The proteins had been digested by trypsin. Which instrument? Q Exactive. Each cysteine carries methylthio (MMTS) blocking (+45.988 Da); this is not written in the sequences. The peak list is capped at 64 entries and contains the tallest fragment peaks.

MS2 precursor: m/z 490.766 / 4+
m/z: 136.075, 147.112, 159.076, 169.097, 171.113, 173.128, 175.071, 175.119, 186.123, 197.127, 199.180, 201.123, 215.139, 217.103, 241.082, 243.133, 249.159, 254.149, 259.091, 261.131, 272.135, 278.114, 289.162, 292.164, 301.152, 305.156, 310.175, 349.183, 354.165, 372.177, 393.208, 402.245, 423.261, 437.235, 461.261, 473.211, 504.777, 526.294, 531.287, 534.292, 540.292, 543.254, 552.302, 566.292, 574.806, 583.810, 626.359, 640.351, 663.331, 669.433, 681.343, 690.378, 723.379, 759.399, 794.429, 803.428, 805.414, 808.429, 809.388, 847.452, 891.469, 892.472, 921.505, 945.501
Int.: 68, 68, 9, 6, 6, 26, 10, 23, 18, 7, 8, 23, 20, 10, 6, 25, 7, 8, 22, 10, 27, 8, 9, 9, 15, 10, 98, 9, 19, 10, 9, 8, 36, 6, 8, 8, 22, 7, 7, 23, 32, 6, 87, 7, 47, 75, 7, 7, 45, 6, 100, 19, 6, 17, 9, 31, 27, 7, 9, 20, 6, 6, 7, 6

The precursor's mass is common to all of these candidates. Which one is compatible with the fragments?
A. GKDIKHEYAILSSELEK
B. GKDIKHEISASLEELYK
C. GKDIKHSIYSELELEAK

Best fit: B

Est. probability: 99%
Marked peaks:
y5	681.343
y2	310.175
y4	552.302
b11 2+	583.810
y1	147.112
Y immonium	136.075
b11-H2O 2+	574.806
y5-H2O	663.331
y3	423.261
b10 2+	540.292
internal IS-CO	173.128
internal EI	243.133
internal IS	201.123
y4-H2O	534.292
internal EE	259.091
b9 2+	504.777
internal EI-CO	215.139
internal LEE-H2O	354.165
b2	186.123
b3	301.152
internal LEE	372.177
y2-H2O	292.164
y6	794.429
internal SA	159.076
b8 2+	461.261
b12 2+	640.351
b7	808.429
b10-H2O 2+	531.287
b8	921.505
b2-NH3	169.097
internal EE-H2O	241.082